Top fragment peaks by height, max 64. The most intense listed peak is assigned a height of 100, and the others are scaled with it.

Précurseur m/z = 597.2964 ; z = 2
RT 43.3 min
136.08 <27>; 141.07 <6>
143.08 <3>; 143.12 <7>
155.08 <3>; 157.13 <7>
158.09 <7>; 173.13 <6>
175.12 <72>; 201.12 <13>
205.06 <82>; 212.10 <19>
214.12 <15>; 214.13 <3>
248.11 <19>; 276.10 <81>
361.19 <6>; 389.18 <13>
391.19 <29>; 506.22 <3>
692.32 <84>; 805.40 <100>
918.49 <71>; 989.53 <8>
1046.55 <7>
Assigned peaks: 175.12 = y1 +R, 391.19 = y3 +TD, 506.22 = y4 +D, 692.32 = y6 +SV, 805.40 = y7 +I, 918.49 = y8 +I, 989.53 = y9 +A, 1046.55 = y10 +G, 205.06 = b2 +M(+15.99)G, 276.10 = b3 +A, 389.18 = b4 +I, 158.09 = y1-NH3, 141.07 = b2-CH4SO, 212.10 = b3-CH4SO, 248.11 = a3, 361.19 = a4, 173.13 = int. IS-CO, 201.12 = int. IS
Proposed sequence: M(+15.99)GAIISVDTDR
Probability correct: 0.99
Next best: none
Modified residues: oxidation on M1
Elemental formula: C48H84N14O19S
Theoretical neutral mass: 1192.5758 Da
Backbone bonds with an ion: 8 of 10
Observed mass: 1192.578 Da
Stretches of unproven order: S6-V7, T9-D10

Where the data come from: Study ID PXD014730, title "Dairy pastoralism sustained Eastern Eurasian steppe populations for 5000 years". Experimental condition: organism: Homo sapiens (ancient); material: dental calculus; extract: demineralized, SP3 protein extraction. The sample was digested using trypsin. Tandem mass spectra were obtained on Q Exactive.